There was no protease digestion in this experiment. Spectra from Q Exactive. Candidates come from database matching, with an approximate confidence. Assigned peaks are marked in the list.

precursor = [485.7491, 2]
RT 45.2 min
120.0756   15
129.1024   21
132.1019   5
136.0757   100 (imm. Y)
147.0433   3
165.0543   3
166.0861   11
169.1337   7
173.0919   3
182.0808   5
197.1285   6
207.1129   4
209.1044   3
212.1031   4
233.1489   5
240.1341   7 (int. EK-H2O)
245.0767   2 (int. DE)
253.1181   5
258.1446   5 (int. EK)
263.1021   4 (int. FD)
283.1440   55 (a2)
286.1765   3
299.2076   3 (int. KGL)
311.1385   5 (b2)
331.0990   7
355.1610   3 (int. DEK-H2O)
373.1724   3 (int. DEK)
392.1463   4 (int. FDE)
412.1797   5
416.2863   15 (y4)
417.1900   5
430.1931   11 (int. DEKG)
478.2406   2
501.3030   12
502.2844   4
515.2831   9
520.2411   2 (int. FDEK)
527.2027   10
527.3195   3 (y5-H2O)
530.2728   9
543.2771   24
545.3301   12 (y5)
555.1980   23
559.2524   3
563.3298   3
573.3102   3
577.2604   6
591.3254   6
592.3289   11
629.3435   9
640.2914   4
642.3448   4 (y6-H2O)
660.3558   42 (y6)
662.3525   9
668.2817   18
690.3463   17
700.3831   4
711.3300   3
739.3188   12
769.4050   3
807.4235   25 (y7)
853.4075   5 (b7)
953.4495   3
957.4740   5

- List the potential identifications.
    YFDEKGLV (near certain, 99%)

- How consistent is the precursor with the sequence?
  The calculated m/z comes out at 485.7477, for an error of +3.0 ppm.